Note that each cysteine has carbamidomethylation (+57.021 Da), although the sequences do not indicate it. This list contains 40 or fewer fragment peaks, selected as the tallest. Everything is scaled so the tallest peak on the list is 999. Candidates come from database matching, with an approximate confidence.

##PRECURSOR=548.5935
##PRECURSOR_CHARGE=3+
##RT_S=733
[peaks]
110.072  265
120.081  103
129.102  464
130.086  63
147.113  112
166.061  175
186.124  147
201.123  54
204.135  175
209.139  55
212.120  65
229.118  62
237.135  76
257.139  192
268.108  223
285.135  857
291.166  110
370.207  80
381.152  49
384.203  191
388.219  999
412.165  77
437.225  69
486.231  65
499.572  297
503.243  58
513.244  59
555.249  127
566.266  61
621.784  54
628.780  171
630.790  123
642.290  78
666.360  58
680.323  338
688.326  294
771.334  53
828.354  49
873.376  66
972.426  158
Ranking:
1. FHVEEEGKGQDPSGK	99%
PTMs: none
Elemental formula: C70H106N20O26
Share of listed intensity explained: 84%
Taxon: Homo sapiens
Neutral mass: 1642.759 Da
Identified fragments:
y1	147.113
y2	204.135
y3	291.166
y4	388.219
y5	503.243
y7	688.326
y9^2+	437.225
y11^2+	566.266
y12^2+	630.790
y13^2+	680.323
y14^3+	499.572
b2	285.135
b3	384.203
b4	513.244
b5	642.290
b6	771.334
b7	828.354
b11^2+	628.780
y1-H2O	129.102
y1-NH3	130.086
y2-H2O	186.124
y4-H2O	370.207
y12-H2O^2+	621.784
a2	257.139
internal VE-CO	201.123
internal HV-CO	209.139
internal VE	229.118
internal HV	237.135
H immonium	110.072
F immonium	120.081

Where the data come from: The biological source of the sample is Homo sapiens. Conditions of this sample: material: sperm; extract: acid-extracted protamines, gel bands of protamine 1 and 2. The digesting enzyme was trypsin. The experiment used Orbitrap Fusion Lumos as its mass spectrometer.